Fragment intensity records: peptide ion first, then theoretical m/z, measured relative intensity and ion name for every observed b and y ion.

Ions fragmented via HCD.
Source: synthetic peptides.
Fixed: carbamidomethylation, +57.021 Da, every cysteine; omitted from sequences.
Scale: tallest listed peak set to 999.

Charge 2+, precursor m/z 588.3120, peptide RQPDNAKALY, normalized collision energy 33
1. 182.08, 85 (y1)
2. 285.17, 108 (b2)
3. 295.17, 134 (y2)
4. 306.15, 13 (b5^2+)
5. 341.67, 19 (b6^2+)
6. 366.20, 12 (y3)
7. 397.71, 22 (y7^2+)
8. 405.71, 87 (b7^2+)
9. 441.23, 999 (b8^2+)
10. 494.30, 30 (y4)
11. 497.25, 182 (b4)
12. 497.78, 439 (b9^2+)
13. 611.29, 169 (b5)
14. 679.38, 12 (y6)
15. 682.33, 632 (b6)
16. 794.40, 14 (y7)
17. 810.42, 389 (b7)
18. 881.46, 180 (b8)
19. 891.46, 11 (y8)
20. 994.54, 16 (b9)

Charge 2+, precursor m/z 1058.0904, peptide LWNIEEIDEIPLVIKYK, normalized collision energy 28
1. 147.11, 47 (y1)
2. 300.17, 450 (b2)
3. 310.18, 193 (y2)
4. 414.21, 943 (b3)
5. 438.27, 307 (y3)
6. 527.30, 123 (b4)
7. 551.36, 357 (y4)
8. 656.34, 101 (b5)
9. 785.38, 286 (b6)
10. 794.95, 90 (y13^2+)
11. 860.56, 999 (y7)
12. 908.51, 286 (y15^2+)
13. 973.64, 254 (y8)
14. 1001.55, 135 (y16^2+)
15. 1013.49, 144 (b8)
16. 1102.69, 267 (y9)
17. 1142.54, 174 (b9)
18. 1217.71, 654 (y10)
19. 1255.62, 122 (b10)
20. 1330.80, 320 (y11)
21. 1459.84, 412 (y12)
22. 1588.88, 527 (y13)
23. 1701.97, 119 (y14)

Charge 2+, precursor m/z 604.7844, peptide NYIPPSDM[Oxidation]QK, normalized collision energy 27
1. 147.11, 3 (y1)
2. 278.11, 350 (b2)
3. 361.16, 8 (y6^2+)
4. 391.20, 392 (b3)
5. 409.69, 222 (y7^2+)
6. 422.21, 14 (y3)
7. 466.23, 31 (y8^2+)
8. 624.27, 8 (y5)
9. 721.32, 56 (y6)
10. 818.37, 999 (y7)
11. 931.46, 75 (y8)

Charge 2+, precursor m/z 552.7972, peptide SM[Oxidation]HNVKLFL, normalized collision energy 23
1. 132.10, 56 (y1)
2. 235.07, 123 (b2)
3. 279.17, 352 (y2)
4. 357.17, 35 (b6^2+)
5. 372.13, 55 (b3)
6. 392.25, 51 (y3)
7. 413.72, 135 (b7^2+)
8. 435.76, 488 (y7^2+)
9. 486.18, 68 (b4)
10. 487.25, 999 (b8^2+)
11. 509.28, 45 (y8^2+)
12. 520.35, 110 (y4)
13. 585.24, 198 (b5)
14. 619.42, 50 (y5)
15. 713.34, 143 (b6)
16. 733.46, 110 (y6)
17. 826.42, 284 (b7)
18. 870.52, 250 (y7)
19. 973.49, 66 (b8)

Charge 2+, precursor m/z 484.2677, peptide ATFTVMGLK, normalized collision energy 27
1. 147.11, 51 (y1)
2. 173.09, 308 (b2)
3. 260.20, 11 (y2)
4. 317.22, 78 (y3)
5. 398.23, 205 (y7^2+)
6. 421.21, 14 (b4)
7. 448.26, 148 (y4)
8. 448.75, 47 (y8^2+)
9. 547.33, 227 (y5)
10. 648.37, 551 (y6)
11. 795.44, 999 (y7)
12. 896.49, 67 (y8)

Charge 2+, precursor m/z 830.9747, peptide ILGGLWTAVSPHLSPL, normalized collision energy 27
1. 132.10, 66 (y1)
2. 227.18, 465 (b2)
3. 229.15, 880 (y2)
4. 284.20, 105 (b3)
5. 316.19, 243 (y3)
6. 341.22, 969 (b4)
7. 454.30, 396 (b5)
8. 566.33, 213 (y5)
9. 604.33, 63 (y11^2+)
10. 616.84, 46 (b12^2+)
11. 640.38, 350 (b6)
12. 663.38, 712 (y6)
13. 673.39, 61 (b13^2+)
14. 716.90, 95 (b14^2+)
15. 717.89, 49 (y14^2+)
16. 741.43, 137 (b7)
17. 750.41, 912 (y7)
18. 765.43, 50 (b15^2+)
19. 774.43, 88 (y15^2+)
20. 812.47, 145 (b8)
21. 849.48, 335 (y8)
22. 911.53, 254 (b9)
23. 920.52, 569 (y9)
24. 998.57, 54 (b10)
25. 1021.57, 964 (y10)
26. 1207.65, 999 (y11)
27. 1232.68, 67 (b12)
28. 1320.73, 127 (y12)
29. 1345.76, 101 (b13)
30. 1377.75, 122 (y13)
31. 1432.79, 230 (b14)
32. 1434.77, 395 (y14)

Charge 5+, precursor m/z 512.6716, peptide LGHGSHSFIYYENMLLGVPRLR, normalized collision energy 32
1. 171.11, 34 (b2)
2. 175.12, 70 (y1)
3. 270.85, 10 (y7^3+)
4. 271.18, 57 (y4^2+)
5. 288.20, 11 (y2)
6. 295.15, 10 (b6^2+)
7. 308.17, 14 (b3)
8. 308.54, 6 (y8^3+)
9. 320.72, 20 (y5^2+)
10. 338.66, 31 (b7^2+)
11. 349.23, 339 (y6^2+)
12. 405.77, 999 (y7^2+)
13. 412.20, 154 (b8^2+)
14. 452.23, 6 (b5)
15. 462.31, 659 (y8^2+)
16. 468.74, 240 (b9^2+)
17. 527.83, 197 (y9^2+)
18. 541.36, 73 (y4)
19. 550.27, 243 (b10^2+)
20. 584.85, 225 (y10^2+)
21. 589.28, 14 (b6)
22. 631.80, 108 (b11^2+)
23. 649.37, 42 (y11^2+)
24. 676.32, 21 (b7)
25. 696.32, 91 (b12^2+)
26. 697.45, 41 (y6)
27. 753.34, 70 (b13^2+)
28. 810.53, 12 (y7)
29. 818.86, 9 (b14^2+)
30. 823.38, 47 (b8)
31. 936.47, 111 (b9)
32. 1099.53, 85 (b10)
33. 1262.60, 12 (b11)

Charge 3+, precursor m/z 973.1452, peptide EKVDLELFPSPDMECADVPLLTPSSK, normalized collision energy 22
1. 147.11, 13 (y1)
2. 234.14, 11 (y2)
3. 258.14, 11 (b2)
4. 321.18, 11 (y3)
5. 357.21, 15 (b3)
6. 418.23, 452 (y4)
7. 421.75, 203 (y8^2+)
8. 472.24, 16 (b4)
9. 519.28, 239 (y5)
10. 585.32, 35 (b5)
11. 632.36, 72 (y6)
12. 644.33, 53 (y12^2+)
13. 685.85, 18 (b12^2+)
14. 708.86, 13 (y13^2+)
15. 714.37, 56 (b6)
16. 745.45, 28 (y7)
17. 751.37, 30 (b13^2+)
18. 774.38, 14 (y14^2+)
19. 815.89, 61 (b14^2+)
20. 827.45, 218 (b7)
21. 842.50, 999 (y8)
22. 880.42, 149 (y16^2+)
23. 895.90, 74 (b15^2+)
24. 923.93, 29 (y17^2+)
25. 931.42, 79 (b16^2+)
26. 941.57, 94 (y9)
27. 972.46, 566 (y18^2+)
28. 974.52, 428 (b8)
29. 988.93, 207 (b17^2+)
30. 1038.47, 274 (b18^2+)
31. 1045.99, 207 (y19^2+)
32. 1056.59, 171 (y10)
33. 1071.57, 20 (b9)
34. 1127.63, 95 (y11)
35. 1143.54, 26 (b20^2+)
36. 1158.60, 76 (b10)
37. 1167.06, 10 (y21^2+)
38. 1200.08, 41 (b21^2+)
39. 1250.60, 59 (b22^2+)
40. 1287.66, 74 (y12)
41. 1370.68, 18 (b12)
42. 1416.70, 22 (y13)
43. 1501.72, 15 (b13)
44. 1630.77, 24 (b14)

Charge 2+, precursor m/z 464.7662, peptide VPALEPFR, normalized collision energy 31
1. 175.12, 58 (y1)
2. 197.13, 103 (b2)
3. 268.17, 44 (b3)
4. 322.19, 6 (y2)
5. 331.19, 4 (y5^2+)
6. 366.71, 2 (y6^2+)
7. 381.25, 12 (b4)
8. 415.23, 999 (y7^2+)
9. 419.24, 376 (y3)
10. 510.29, 9 (b5)
11. 548.28, 223 (y4)
12. 661.37, 550 (y5)
13. 732.40, 722 (y6)
14. 829.46, 237 (y7)

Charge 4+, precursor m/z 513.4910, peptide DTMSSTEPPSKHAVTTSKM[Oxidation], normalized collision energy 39
1. 166.05, 669 (y1)
2. 217.08, 679 (b2)
3. 294.15, 235 (y2)
4. 381.18, 195 (y3)
5. 433.90, 332 (y12^3+)
6. 445.72, 97 (y8^2+)
7. 482.23, 161 (y4)
8. 553.29, 99 (y10^2+)
9. 583.28, 240 (y5)
10. 601.81, 514 (y11^2+)
11. 650.34, 999 (y12^2+)
12. 682.34, 143 (y6)
13. 753.38, 120 (y7)
14. 808.90, 97 (y15^2+)
15. 890.44, 105 (y8)